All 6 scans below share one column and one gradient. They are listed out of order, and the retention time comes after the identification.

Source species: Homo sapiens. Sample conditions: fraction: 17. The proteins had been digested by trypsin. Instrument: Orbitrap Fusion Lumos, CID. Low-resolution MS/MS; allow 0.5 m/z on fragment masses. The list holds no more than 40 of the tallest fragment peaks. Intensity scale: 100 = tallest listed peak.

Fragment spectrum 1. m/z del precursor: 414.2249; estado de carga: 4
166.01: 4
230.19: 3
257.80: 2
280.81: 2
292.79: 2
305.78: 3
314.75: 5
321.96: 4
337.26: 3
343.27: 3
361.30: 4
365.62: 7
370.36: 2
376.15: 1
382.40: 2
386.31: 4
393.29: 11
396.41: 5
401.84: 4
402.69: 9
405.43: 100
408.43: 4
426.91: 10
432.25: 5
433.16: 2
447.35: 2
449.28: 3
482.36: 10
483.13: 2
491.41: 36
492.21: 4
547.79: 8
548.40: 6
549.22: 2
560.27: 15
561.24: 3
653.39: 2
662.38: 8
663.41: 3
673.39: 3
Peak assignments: y(2) = 447.35 | y(5)++ = 426.91 | y(6)++ = 491.41 | y(7)++ = 547.79 | b(2) = 432.25 | b(3) = 560.27 | b(4) = 673.39 | b(5)++ = 401.84 | y(6)-H2O++ = 482.36 | b(2) iso1 = 433.16 | b(3) iso1 = 561.24
Proposed sequence: [+229.1629]-SDQLEMHHAK[+229.1629]
Estimated probability: 99%
tR = 28.6 min

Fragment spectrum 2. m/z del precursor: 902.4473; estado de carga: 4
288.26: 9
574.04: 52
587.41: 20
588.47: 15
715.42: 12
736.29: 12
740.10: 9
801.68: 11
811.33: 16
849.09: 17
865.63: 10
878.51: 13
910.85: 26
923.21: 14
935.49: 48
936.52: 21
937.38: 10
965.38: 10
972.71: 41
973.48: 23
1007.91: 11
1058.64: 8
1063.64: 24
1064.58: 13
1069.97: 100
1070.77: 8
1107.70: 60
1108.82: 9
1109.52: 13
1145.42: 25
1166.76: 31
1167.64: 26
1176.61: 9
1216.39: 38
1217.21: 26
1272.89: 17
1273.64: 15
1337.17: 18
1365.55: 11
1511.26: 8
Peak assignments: y(2) = 288.26 | y(4) = 587.41 | y(5) = 715.42 | y(6) = 878.51 | y(7) = 935.49 | y(8) = 1063.64 | y(9) = 1176.61 | b(6)++ = 574.04 | b(9)++ = 736.29 | b(11)++ = 865.63 | b(12)++ = 923.21 | b(13)++ = 972.71 | b(15)++ = 1058.64 | b(17)++ = 1166.76 | b(18)++ = 1216.39 | b(19)++ = 1272.89 | b(21)++ = 1365.55 | y(7) iso1 = 936.52 | y(8) iso1 = 1064.58
Proposed sequence: [+229.1629]-DGEEK[+229.1629]EPPMEEDVGDTDVLQGYQWLLR
Estimated probability: 99%
tR = 130.8 min

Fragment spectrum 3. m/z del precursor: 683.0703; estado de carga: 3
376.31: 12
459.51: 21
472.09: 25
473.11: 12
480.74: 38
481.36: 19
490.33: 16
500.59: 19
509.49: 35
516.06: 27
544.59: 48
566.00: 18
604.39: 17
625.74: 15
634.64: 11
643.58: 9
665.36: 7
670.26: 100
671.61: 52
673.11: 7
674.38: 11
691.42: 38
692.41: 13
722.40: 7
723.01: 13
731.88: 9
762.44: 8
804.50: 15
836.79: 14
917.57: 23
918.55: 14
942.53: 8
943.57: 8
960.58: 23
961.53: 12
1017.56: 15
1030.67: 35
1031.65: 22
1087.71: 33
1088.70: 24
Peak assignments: y(1) = 376.31 | y(5) = 762.44 | y(7) = 960.58 | y(7)++ = 480.74 | y(8) = 1017.56 | y(8)++ = 509.49 | y(9)++ = 566.00 | b(5) = 804.50 | b(6) = 917.57 | b(6)++ = 459.51 | b(7) = 1030.67 | b(7)++ = 516.06 | b(8) = 1087.71 | b(8)++ = 544.59 | b(10)++ = 643.58 | b(14)++ = 836.79 | y(7)-H2O = 942.53 | b(10)-H2O++ = 634.64 | y(2) or b(2) = 490.33 | y(3) or b(3) = 604.39 | b(4)-NH3 or y(4)-NH3 = 674.38 | y(4) or b(4) = 691.42 | b(6) iso1 = 918.55 | y(7) iso1 = 961.53 | b(7) iso1 = 1031.65 | b(8) iso1 = 1088.70
Proposed sequence: [+229.1629]-LFNSLLLGPTASNNK[+229.1629]
Estimated probability: 99%
tR = 125.2 min

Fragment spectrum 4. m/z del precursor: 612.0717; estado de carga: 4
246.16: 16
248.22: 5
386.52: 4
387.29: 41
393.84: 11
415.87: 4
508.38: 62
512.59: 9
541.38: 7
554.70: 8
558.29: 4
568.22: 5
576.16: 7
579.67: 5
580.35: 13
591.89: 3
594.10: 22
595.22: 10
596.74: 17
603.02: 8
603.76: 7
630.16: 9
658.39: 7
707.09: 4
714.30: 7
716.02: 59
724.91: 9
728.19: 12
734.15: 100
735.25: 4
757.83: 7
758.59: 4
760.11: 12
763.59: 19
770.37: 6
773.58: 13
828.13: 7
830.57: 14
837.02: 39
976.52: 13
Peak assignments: y(2) = 246.16 | y(6) = 630.16 | y(7)++ = 393.84 | y(10)++ = 508.38 | y(15)++ = 760.11 | y(17)++ = 837.02 | y(18)+++ = 596.74 | b(3) = 773.58 | b(3)++ = 387.29 | b(4)++ = 415.87 | b(7)++ = 541.38 | b(10)++ = 716.02 | b(18)+++ = 734.15 | b(4) or b(13)++ = 830.57
Proposed sequence: [+229.1629]-K[+229.1629]ADGPPGPHDGGDRPSAEAR
Estimated probability: 99%
tR = 21.7 min

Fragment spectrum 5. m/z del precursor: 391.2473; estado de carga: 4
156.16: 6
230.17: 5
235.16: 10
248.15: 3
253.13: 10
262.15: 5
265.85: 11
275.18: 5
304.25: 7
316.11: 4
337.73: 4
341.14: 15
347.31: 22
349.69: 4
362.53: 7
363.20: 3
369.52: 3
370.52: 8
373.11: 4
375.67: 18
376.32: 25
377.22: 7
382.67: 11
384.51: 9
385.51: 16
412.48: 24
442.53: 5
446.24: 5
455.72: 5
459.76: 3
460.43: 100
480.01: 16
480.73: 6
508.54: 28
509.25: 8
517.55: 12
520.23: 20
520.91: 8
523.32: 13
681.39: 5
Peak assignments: y(1) = 376.32 | y(2) = 523.32 | y(4)++ = 370.52 | b(3)++ = 412.48 | b(4)++ = 455.72 | b(5)++ = 520.23 | b(5)+++ = 347.31 | y(1) iso1 = 377.22
Proposed sequence: [+229.1629]-HK[+229.1629]VSEFK[+229.1629]
Estimated probability: 95%
tR = 35.1 min

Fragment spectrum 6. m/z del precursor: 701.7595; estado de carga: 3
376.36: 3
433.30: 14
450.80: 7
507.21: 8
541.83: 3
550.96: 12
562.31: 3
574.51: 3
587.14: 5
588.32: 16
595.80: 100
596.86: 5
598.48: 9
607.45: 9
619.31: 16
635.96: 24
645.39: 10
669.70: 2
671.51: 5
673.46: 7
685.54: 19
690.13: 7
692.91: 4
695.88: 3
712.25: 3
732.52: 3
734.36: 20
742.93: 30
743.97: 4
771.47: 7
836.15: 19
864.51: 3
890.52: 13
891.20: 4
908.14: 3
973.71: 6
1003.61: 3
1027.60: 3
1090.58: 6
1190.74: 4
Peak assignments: y(1) = 376.36 | y(2) = 433.30 | y(3) = 562.31 | y(4) = 619.31 | y(5) = 734.36 | y(7) = 890.52 | y(8) = 1003.61 | y(9) = 1090.58 | b(4)++ = 450.80 | b(6)++ = 550.96 | b(7)++ = 607.45 | b(8)++ = 635.96 | b(9)++ = 685.54 | b(10)++ = 742.93 | b(12)++ = 836.15 | b(13)++ = 864.51 | b(7)-H2O++ = 598.48
Proposed sequence: [+229.1629]-K[+229.1629]LAEISLGVDGEGK[+229.1629]
Estimated probability: 99%
tR = 86.9 min